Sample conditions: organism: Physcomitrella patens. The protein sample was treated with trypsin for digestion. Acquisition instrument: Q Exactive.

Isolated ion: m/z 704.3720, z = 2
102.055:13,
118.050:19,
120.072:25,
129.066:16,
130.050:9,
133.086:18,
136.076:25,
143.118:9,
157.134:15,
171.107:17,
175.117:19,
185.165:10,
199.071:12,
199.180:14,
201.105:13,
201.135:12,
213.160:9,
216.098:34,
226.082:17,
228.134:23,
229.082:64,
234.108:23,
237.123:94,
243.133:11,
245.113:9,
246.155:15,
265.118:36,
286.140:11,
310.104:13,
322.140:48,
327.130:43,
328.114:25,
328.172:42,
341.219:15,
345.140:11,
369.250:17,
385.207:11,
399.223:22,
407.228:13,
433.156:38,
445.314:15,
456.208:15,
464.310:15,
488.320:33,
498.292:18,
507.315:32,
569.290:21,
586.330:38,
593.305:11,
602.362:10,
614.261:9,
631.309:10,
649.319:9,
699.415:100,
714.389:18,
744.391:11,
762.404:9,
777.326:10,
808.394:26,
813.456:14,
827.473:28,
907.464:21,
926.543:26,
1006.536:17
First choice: TYGIVDLVAIENT (0.90)
Molecular formula: C63H102N14O22
Error: +0.1 ppm
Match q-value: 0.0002
From protein: ATP-dependent Clp protease proteolytic subunit (clpP, Q6YXM7)
Position in protein: 187-199
Neutral mass: 1406.729 Da
Order taken from the database: T1-Y2, I4-D6, V8-E11, N12-T13
Fragment annotation: {"102.06": "y(1)-18", "136.08": "Imm-Y", "216.10": "y(2)-18", "234.11": "y(2)", "237.12": "a(2)", "265.12": "b(2)", "322.14": "b(3)", "345.14": "y(3)-18", "385.21": "internal GIVD", "399.22": "internal DLVA", "631.31": "b(6)-18", "649.32": "b(6)", "744.39": "b(7)-18", "762.40": "b(7)"}
Another precursor seems to contribute: ILPLC(cam)ENYVVVSQFAEAR (3+), giving y(2) 246.16, y(5) 593.31, y(7) 808.39, y(8) 907.46, y(9) 1006.54